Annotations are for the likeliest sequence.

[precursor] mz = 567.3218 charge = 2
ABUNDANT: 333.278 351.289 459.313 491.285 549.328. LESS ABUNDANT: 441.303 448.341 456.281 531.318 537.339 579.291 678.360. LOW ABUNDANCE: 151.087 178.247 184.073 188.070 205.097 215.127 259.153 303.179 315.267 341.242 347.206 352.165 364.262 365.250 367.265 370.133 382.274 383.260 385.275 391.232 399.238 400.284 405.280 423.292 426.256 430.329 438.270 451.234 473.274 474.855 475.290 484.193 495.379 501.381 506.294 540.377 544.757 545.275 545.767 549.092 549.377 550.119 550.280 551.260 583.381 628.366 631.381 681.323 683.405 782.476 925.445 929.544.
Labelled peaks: 678.360 is y(5) | 456.281 is b(5) | 579.291 is y(4) | 537.339 is b(6)-H2O | 929.544 is b(9) | 438.270 is b(5)-H2O | 782.476 is b(8) | 205.097 is y(1) | 451.234 is y(3) | 683.405 is b(7) | 352.165 is y(2)
Best match: ATLGIVQVFW (highly likely)
Modified residues: none
Precursor error: +0.9 ppm
Matched intensity: 15%
From protein: V-type proton ATPase catalytic subunit A (ATP6V1A, P38606)

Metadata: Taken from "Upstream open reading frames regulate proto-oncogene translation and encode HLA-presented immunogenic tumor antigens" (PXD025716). Species of origin: Homo sapiens. Which protease was used? None; the peptides were measured undigested. Which fragmentation method? CID.